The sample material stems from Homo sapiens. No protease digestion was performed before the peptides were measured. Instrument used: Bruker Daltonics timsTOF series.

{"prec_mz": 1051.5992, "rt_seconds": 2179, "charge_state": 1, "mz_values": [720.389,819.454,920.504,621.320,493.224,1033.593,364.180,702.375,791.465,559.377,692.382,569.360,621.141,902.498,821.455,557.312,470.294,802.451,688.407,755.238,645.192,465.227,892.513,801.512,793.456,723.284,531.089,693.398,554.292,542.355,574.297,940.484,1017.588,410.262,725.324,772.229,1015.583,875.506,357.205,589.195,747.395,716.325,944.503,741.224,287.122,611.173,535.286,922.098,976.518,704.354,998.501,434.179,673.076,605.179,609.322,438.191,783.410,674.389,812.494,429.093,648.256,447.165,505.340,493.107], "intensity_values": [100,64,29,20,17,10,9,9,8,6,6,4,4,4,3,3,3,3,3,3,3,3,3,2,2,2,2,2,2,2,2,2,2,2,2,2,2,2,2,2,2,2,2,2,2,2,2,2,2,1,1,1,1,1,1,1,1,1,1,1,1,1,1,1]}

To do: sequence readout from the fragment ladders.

With m/z 1051.5992 and charge 1+, the precursor has a neutral mass of 1050.592 Da.

b ladder, read from the N-terminal end, beginning with a proton (1.007):
b ion 364.180: +363.173 = a gap of unknown composition
b ion 493.224: +129.044 = E
b ion 621.320: +128.096 = K
b ion 720.389: +99.069 = V
b ion 819.454: +99.065 = V
b ion 920.504: +101.050 = T
From the final b ion to the whole peptide (MH+ minus water): 113.08 = L/I

Together the steps give [gap 363.173]EKVVTL, with each open stretch written as its mass. Leu and Ile weigh the same, so both are written L.

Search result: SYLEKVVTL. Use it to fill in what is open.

363.173: SYL, 363.179 by calculation
Total: 1050.596 Da calculated, 1050.592 Da from the precursor.

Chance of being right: 99%
Assignments: 559.377 y5, 688.407 y6, 801.512 y7, 364.180 b3, 493.224 b4, 621.320 b5, 720.389 b6, 819.454 b7, 920.504 b8, 542.355 y5-NH3, 702.375 b6-H2O, 902.498 b8-H2O, 465.227 a4, 791.465 a7, 892.513 a8, 1033.593 parent-H2O, 357.205 internal EKV, 470.294 internal LEKV